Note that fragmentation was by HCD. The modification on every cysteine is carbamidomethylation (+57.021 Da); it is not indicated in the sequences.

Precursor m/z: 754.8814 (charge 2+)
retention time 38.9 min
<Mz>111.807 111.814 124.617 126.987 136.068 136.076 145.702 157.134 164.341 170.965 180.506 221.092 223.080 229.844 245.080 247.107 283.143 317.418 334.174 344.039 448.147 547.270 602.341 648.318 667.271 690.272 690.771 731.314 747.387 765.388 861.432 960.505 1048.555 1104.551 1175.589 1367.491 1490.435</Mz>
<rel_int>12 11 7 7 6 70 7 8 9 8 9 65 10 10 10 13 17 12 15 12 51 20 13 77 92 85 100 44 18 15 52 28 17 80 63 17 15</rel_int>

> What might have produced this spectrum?
#1 YGIAGSVNVTGDEVK | high, 99%

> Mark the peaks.
547.270	y5
648.318	y6
747.387	y7
960.505	y9
1104.551	y11
1175.589	y12
221.092	b2
334.174	b3
136.076	immonium Y

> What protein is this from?
Fructose-1,6-bisphosphatase isozyme 2 (FBP2, O00757), residues 58 to 72.

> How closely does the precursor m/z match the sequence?
Since the calculated m/z is 754.8832, the error works out to -2.4 ppm.

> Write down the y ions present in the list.
y5, y6, y7, y9, y11 and y12.

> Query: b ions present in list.
b2 and b3.